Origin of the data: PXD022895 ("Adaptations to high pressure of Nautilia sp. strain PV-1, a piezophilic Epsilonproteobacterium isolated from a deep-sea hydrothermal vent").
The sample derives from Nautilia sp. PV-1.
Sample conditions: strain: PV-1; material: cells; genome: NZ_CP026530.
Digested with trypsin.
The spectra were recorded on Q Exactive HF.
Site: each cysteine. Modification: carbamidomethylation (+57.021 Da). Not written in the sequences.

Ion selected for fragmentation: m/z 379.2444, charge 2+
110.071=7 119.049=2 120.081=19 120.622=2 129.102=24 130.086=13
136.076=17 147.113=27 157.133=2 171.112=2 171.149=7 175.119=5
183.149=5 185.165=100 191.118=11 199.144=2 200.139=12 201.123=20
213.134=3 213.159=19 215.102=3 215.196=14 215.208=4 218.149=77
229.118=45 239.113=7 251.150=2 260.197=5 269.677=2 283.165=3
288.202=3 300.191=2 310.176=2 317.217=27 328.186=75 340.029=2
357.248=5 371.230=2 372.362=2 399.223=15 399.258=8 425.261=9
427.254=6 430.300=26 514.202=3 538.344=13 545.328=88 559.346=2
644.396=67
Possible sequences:
#1 IVDLVAK (firm)
Formula: C35H64N8O10
Precursor error: -0.4 ppm
Matched intensity: 80%
Bond coverage: 6 of 6
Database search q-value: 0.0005
Measured neutral mass: 756.474 Da
Order taken from the database: none
Ions assigned: 129.102 (y1-H2O); 130.086 (y1-NH3); 147.113 (y1); 171.112 (internal-VA); 185.165 (a2); 200.139 (y2-H2O); 201.123 (y2-NH3); 213.159 (b2); 215.102 (internal-VD); 218.149 (y2); 229.118 (internal-DL); 300.191 (a3); 310.176 (b3-H2O); 317.217 (y3); 328.186 (b3); 399.223 (internal-DLVA); 427.254 (internal-VDLV); 430.300 (y4); 545.328 (y5); 644.396 (y6)